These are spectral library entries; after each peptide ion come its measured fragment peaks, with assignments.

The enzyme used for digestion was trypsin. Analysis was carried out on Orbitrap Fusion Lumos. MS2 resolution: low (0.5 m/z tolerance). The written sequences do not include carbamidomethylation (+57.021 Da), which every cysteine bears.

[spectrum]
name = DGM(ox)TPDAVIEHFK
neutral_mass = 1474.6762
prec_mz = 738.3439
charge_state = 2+
1056.6  100
320.1  65 "b_3"
729.9  52
315.2  38
1055.5  37 "y_9"
297.2  34
674.4  34
129.1  32 "y_1-18"
431.3  32 "y_3"
525.2  30
175.2  30
294.3  25 "y_2"
383.2  25
844.4  23
673.4  23 "y_5"
285.1  23
240.1  23
110.1  23 "H immonium"
173.1  23 "b_2"
302.1  23 "b_3-18"
421.2  22 "b_4"
1031.5  22
432.3  21
256.1  21
1032.5  20
560.3  20 "y_4"
147.1  20 "y_1"
697.9  19
561.2  19
303.2  18
528.9  18
403.2  17 "b_4-18"
284.2  17
375.2  17
321.1  16
763.4  16
382.2  14
130.1  14
843.4  14 "y_7"
478.2  14
762.5  13
1157.6  13
249.1  13
201.1  13
316.1  13
787.4  12
910.5  12
357.1  12
959.5  12
298.1  12
120.0  12 "F immonium"
1049.5  12
257.2  12
579.4  12
244.1  11
721.3  11
422.3  11
909.6  11
773.4  11
772.5  11 "y_6"
355.2  11
141.2  11
205.1  11
393.2  11 "a_4"
Confidence: 0.99

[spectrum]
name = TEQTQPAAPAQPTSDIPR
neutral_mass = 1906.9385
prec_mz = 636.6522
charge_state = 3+
785.5  100 "y_7"
297.2  33
393.3  21 "y_7(2+)"
385.3  19 "y_3"
169.1  18
1081.6  15 "y_10"
588.3  14 "b_5"
240.2  14
541.4  14 "y_10(2+)"
786.4  13 "y_7 13C"
587.3  12 "y_5"
688.4  12 "y_6"
827.4  12 "b_8"
272.3  11 "y_2"
186.2  10
448.3  10
141.1  9
570.3  9 "b_5-18 or y_5-17"
359.2  8 "b_3"
913.5  8 "y_8"
536.4  8
442.3  8 "b_4-18"
101.2  8
231.2  7 "b_2"
532.9  7
767.5  7 "y_7-18"
984.5  6 "y_9"
341.3  6 "b_3-18"
368.3  6 "y_3-17"
230.2  6
809.4  6 "b_8-18"
425.3  6
212.2  6
343.2  6
460.3  6 "b_4"
896.5  5
203.2  5
340.3  5
323.3  5
598.3  5
358.3  5
661.0  4 "y_13(2+)"
500.4  4 "y_4"
408.3  4
378.9  4
756.4  4 "b_7"
255.3  4
477.3  4
175.1  4 "y_1"
269.3  4
627.7  4
171.1  3
1082.5  3 "y_10 13C"
698.4  3
401.3  3
553.2  3
810.4  3
294.7  3
597.4  3
470.3  3
579.0  3
469.3  3
298.2  3
716.4  3
Confidence: 0.99

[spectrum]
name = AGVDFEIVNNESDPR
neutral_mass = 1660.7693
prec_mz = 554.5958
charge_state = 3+
272.3  100 "y_2"
442.3  28
371.3  17
273.3  16
882.5  13
199.3  12
185.2  11
175.2  10 "y_1"
831.4  10 "y_7"
619.3  10 "b_6"
392.2  10
881.5  9
329.3  8
343.3  8 "b_4"
256.3  8
300.3  8
474.3  8 "y_4"
717.3  7 "y_6"
258.3  7
136.2  7
327.3  7
832.4  6 "y_7 13C"
235.2  6
620.4  6
129.3  6 "b_2"
120.2  6 "F immonium"
229.2  6
837.5  6
263.2  6
414.3  6
603.3  6 "y_5"
200.3  6
708.4  6
814.3  6
732.4  6 "b_7"
505.3  5
255.3  5 "y_2-17"
520.3  5
311.3  5
228.3  5 "b_3"
775.5  5
213.2  5
157.3  5
510.3  5
424.3  5
599.3  5
432.4  5
342.3  5
353.2  5
397.3  5
277.3  5
491.3  5
718.3  5
227.3  5
390.4  5
102.1  5
546.2  4
215.2  4
633.4  4
733.4  4
244.2  4
439.3  4
454.4  4
815.4  4
Confidence: 0.99

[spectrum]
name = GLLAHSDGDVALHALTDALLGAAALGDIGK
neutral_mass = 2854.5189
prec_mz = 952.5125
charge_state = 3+
879.7  100 "b_18(2+)"
679.5  79 "b_14(2+)"
110.1  68 "H immonium"
644.0  67 "b_13(2+)"
872.5  62 "y_10"
936.2  58 "b_19(2+)"
844.1  49 "b_17(2+)"
1149.6  35 "b_12"
736.0  34 "b_15(2+)"
985.5  33 "y_11"
284.2  31 "b_3"
489.3  30 "y_5"
317.3  28 "y_3"
492.4  25 "b_5"
1036.5  24 "b_11"
866.4  23 "b_9"
204.1  23 "y_2"
673.4  22 "y_7"
602.3  22 "y_6"
744.5  21 "y_8"
464.3  19 "a_5"
835.1  17
873.4  17 "y_10 13C"
992.6  16 "b_20(2+)"
1021.3  16 "b_21(2+)"
815.5  15 "y_9"
922.1  15
209.2  14
629.9  14
1098.7  13 "y_12"
1169.7  13 "y_13"
794.6  13
1150.5  13 "b_12 13C"
986.6  12 "y_11 13C"
702.4  12 "y_22(3+)"
1056.7  12 "b_22(2+)"
786.6  12 "b_16(2+)"
171.1  12 "b_2"
870.6  12 "b_18-18(2+)"
777.6  12 "b_16-18(2+)"
502.4  11
558.9  11
1092.3  10 "b_23(2+)"
432.3  10 "y_4"
669.4  10
854.5  10
759.1  10
667.0  9
322.2  9
355.2  9 "b_4"
795.5  9
722.4  9
946.7  9
1037.5  9 "b_11 13C"
384.4  9
538.3  9
965.5  8 "b_10"
993.3  8
694.4  8 "b_7"
609.3  8
1182.8  8 "y_25(2+)"
143.1  8 "a_2"
579.4  8 "b_6"
853.7  7
Confidence: 0.99

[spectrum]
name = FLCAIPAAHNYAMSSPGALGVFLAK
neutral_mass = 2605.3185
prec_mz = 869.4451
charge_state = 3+
120.1  100 "F immonium"
233.2  68 "a_2"
345.1  46
739.4  44
972.6  41 "y_10"
492.2  34 "b_4"
1001.8  31 "y_20(2+)"
421.2  31 "b_3"
478.4  27 "y_4"
261.2  26 "b_2"
486.9  23 "y_10(2+)"
634.4  22 "y_6"
186.2  22
232.1  22
147.2  21 "y_1"
401.3  20
133.2  20
136.1  19 "Y immonium"
185.2  18
218.3  18 "y_2"
725.4  17
129.2  17 "y_1-18"
379.3  17
973.7  16 "y_10 13C"
1146.6  15 "y_12"
635.6  14
654.3  14
843.5  14
464.3  14 "a_4"
330.2  14
331.3  13 "y_3"
708.4  13
183.2  13
803.5  13
577.4  13 "y_5"
211.2  12
204.2  12
875.6  12 "y_9"
720.3  11
1116.7  11
747.5  11 "y_7"
643.4  11
619.5  11
317.2  11
1101.7  11
491.3  11 "b_9(2+)"
535.5  11
373.3  11
474.2  10
706.2  10
1059.7  10 "y_11"
621.4  10
496.3  10
110.2  10 "H immonium"
548.4  10 "b_10(2+)"
215.2  10
842.5  10
397.3  10
351.2  10
805.5  10
249.2  10
288.3  10
231.3  10
713.7  9
Confidence: 0.99

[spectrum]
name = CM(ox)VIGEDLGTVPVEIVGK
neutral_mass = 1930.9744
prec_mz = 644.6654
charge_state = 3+
741.5  100 "y_7"
821.4  45 "b_7"
353.3  45
381.3  43
371.3  41 "y_7(2+)"
215.3  38
243.2  34
452.4  30
509.3  28
268.2  27
407.2  27 "b_3"
120.1  26
520.3  26 "b_4"
439.3  24
573.4  24
326.2  24
845.5  22
746.4  22
1045.5  22
787.5  19
481.3  18
626.5  18 "y_6-18"
1046.6  18
187.3  18
201.2  17
175.2  17
747.5  17
538.3  17
330.2  16
617.4  15
1074.5  15
129.2  15 "y_1-18"
546.5  15
312.2  15
603.4  15
244.2  15
545.4  14 "y_5"
159.1  14
169.2  13
803.4  13 "b_7-18"
627.4  13
742.5  13 "y_7 13C"
416.3  12 "y_4"
716.5  12
328.3  12
411.3  12
303.4  12 "y_3"
217.2  12
998.5  12 "y_10"
537.5  12
173.3  12
216.2  12
228.2  12
846.5  11
136.2  11
199.2  11
308.2  11 "b_2"
197.2  11
171.1  11
204.3  11 "y_2"
183.2  10
185.2  10
415.3  10
514.4  10
Confidence: 0.99